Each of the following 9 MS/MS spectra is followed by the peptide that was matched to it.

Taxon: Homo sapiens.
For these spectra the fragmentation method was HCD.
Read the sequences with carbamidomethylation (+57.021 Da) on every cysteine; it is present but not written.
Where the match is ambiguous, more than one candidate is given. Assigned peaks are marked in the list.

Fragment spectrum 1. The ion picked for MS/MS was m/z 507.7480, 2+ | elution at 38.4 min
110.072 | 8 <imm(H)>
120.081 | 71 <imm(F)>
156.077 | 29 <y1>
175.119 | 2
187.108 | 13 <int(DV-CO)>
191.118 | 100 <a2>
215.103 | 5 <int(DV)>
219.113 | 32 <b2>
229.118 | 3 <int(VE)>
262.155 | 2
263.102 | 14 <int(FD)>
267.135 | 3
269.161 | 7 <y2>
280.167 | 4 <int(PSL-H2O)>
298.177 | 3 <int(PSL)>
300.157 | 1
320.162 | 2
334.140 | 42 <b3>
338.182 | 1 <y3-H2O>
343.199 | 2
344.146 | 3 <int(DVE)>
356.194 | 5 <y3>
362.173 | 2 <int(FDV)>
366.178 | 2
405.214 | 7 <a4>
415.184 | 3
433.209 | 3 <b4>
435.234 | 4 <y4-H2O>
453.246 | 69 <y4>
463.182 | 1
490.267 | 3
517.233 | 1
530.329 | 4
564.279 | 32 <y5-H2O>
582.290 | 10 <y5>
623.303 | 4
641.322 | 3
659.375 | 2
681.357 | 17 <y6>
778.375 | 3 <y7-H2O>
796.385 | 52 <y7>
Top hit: AFDVEPSLH, probability 99%
Error: -0.4 ppm | Backbone bonds with an ion: 7 of 8

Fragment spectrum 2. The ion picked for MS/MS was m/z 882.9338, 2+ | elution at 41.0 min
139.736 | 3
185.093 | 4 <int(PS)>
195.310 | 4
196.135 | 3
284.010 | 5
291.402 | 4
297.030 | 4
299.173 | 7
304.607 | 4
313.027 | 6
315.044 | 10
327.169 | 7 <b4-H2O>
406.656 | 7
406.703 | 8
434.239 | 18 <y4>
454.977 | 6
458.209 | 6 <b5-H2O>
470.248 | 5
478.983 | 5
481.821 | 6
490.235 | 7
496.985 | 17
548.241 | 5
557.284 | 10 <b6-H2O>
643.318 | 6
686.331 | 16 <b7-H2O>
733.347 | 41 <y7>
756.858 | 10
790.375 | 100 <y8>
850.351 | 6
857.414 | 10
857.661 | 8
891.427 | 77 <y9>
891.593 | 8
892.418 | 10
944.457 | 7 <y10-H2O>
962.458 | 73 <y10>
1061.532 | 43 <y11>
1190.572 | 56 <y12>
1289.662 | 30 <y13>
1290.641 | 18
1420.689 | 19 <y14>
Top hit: GSSIMVEVATGPSDSATR, probability 90%
Error: +9.7 ppm | Backbone bonds with an ion: 9 of 17

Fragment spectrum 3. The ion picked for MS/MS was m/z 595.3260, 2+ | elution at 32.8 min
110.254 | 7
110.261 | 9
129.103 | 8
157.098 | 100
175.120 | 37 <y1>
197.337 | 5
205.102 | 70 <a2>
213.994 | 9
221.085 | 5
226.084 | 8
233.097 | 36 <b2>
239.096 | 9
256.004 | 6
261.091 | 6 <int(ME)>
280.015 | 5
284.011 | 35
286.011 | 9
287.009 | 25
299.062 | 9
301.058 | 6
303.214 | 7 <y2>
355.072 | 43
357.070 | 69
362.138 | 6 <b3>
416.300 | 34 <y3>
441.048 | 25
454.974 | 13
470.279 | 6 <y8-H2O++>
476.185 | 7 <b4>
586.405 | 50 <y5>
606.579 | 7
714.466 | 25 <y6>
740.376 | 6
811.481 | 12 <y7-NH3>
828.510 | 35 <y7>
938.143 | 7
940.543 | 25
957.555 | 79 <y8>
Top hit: TMENQGILKR, probability 99%
Error: +7.5 ppm | Backbone bonds with an ion: 7 of 9

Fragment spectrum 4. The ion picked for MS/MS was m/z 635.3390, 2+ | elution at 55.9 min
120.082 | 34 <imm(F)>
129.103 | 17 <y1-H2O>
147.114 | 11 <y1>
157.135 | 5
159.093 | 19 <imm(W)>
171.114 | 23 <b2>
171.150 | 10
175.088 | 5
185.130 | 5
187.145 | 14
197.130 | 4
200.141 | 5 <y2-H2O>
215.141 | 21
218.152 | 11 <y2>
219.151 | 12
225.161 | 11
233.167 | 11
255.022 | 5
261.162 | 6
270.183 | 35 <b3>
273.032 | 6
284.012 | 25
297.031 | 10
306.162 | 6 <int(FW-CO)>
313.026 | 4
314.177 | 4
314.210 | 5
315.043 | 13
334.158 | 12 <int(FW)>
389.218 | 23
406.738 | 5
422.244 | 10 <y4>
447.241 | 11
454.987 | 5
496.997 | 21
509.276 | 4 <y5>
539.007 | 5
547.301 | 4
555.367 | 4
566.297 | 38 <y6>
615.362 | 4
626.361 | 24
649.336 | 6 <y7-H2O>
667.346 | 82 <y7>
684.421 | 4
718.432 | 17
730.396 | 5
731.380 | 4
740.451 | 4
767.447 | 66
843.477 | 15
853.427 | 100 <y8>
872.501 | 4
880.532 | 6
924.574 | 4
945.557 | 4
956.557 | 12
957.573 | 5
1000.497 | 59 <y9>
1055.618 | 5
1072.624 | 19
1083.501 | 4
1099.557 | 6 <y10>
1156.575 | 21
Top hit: LGVFWTGSGFAK, probability 99%
Error: +6.4 ppm | Backbone bonds with an ion: 9 of 11

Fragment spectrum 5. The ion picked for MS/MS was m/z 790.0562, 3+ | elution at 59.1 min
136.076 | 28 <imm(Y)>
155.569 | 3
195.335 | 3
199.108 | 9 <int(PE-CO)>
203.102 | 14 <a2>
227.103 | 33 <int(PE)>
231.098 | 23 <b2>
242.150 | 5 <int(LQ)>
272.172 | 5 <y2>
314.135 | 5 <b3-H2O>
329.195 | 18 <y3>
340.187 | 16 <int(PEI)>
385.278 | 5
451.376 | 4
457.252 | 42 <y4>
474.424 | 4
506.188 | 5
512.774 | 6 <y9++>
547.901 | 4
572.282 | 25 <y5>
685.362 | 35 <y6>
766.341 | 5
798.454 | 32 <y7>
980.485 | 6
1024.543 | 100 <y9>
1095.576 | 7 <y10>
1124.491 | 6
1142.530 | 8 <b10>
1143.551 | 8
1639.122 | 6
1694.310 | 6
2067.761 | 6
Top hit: TETFTGTLQYMAPEIIDQGPR, probability 99%
Error: +2.2 ppm | Backbone bonds with an ion: 10 of 20

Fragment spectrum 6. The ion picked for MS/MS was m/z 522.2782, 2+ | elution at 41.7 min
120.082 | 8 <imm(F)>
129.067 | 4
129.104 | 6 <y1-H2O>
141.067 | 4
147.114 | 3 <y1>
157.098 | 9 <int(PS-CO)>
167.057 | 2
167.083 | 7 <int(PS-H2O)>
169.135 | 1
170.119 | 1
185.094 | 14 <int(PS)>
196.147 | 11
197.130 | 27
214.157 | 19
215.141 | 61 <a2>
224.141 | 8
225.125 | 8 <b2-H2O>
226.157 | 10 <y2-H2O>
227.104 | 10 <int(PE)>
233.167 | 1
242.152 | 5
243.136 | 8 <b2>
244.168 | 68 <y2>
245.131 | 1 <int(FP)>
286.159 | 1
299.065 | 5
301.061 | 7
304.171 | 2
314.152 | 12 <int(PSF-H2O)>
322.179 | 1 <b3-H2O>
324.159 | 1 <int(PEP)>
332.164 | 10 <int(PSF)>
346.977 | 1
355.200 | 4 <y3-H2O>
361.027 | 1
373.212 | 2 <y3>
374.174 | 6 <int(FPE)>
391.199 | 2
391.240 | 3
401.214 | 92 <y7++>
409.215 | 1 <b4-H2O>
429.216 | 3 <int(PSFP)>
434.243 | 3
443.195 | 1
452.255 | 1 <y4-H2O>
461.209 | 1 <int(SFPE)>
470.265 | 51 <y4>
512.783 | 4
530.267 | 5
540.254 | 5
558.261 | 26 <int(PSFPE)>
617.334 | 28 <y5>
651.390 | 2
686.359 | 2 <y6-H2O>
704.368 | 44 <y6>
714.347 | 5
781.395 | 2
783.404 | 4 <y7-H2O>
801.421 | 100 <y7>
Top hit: Q[Deamidated]LPSFPEPK, probability 90% or QLPSFPEPK at M+1, probability 10%
Error: +8.0 ppm | Backbone bonds with an ion: 7 of 8

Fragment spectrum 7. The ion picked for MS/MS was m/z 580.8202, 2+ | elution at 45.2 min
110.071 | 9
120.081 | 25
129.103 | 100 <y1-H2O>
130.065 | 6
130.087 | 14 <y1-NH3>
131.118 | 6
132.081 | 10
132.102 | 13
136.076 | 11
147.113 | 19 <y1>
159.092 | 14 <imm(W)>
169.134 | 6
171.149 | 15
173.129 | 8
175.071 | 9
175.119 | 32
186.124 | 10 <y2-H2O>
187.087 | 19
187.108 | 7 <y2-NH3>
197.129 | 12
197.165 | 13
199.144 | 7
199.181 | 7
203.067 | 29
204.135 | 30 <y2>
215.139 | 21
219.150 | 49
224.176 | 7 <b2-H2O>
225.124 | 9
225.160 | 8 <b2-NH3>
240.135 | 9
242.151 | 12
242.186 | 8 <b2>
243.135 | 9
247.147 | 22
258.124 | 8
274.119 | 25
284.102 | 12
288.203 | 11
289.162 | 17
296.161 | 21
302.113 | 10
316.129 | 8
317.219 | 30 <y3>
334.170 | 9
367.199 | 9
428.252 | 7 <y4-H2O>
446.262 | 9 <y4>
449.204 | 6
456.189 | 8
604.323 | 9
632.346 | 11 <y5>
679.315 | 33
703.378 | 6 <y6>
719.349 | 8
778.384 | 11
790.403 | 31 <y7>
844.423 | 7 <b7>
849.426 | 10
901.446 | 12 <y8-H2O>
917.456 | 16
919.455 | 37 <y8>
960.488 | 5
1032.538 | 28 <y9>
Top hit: KLESAWELGK, probability 99%
Error: +1.8 ppm | Backbone bonds with an ion: 9 of 9

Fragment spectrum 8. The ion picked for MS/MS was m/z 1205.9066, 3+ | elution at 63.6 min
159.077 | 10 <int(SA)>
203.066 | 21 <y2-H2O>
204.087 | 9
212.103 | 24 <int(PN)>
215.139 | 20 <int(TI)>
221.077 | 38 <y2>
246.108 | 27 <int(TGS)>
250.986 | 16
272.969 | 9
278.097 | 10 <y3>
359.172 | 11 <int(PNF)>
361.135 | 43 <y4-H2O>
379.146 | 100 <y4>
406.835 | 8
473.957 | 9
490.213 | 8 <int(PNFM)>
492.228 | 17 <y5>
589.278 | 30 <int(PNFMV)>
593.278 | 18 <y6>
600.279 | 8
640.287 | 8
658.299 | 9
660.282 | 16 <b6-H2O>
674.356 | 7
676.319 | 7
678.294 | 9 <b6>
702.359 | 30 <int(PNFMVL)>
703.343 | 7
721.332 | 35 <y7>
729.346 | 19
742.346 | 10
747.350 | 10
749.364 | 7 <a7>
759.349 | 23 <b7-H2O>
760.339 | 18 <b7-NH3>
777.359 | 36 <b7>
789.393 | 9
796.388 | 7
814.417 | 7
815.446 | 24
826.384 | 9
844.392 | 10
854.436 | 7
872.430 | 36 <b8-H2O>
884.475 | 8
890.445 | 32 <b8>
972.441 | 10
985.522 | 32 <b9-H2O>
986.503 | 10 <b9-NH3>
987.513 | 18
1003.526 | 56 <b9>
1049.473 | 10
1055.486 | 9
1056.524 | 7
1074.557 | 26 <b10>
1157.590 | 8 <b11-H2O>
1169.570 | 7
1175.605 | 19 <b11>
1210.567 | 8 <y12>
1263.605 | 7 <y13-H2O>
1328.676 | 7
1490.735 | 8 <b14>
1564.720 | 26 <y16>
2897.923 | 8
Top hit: TSPNFMVLIATSVETSAASGSPEGAGMTTVQTITGSD, probability 90%
Error: +0.3 ppm | Backbone bonds with an ion: 15 of 36

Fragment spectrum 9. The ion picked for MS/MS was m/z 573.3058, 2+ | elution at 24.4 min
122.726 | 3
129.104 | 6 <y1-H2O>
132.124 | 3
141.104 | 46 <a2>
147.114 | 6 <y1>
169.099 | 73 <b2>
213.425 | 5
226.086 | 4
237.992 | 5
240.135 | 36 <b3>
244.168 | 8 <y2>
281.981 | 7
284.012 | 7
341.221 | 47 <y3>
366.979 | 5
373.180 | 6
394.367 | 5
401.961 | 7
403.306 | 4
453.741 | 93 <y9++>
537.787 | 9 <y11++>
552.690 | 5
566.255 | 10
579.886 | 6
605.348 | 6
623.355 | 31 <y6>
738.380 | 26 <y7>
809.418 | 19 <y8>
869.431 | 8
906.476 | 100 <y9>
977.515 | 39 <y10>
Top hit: APAPADGPQPPK, probability 99%
Error: +8.2 ppm | Backbone bonds with an ion: 9 of 11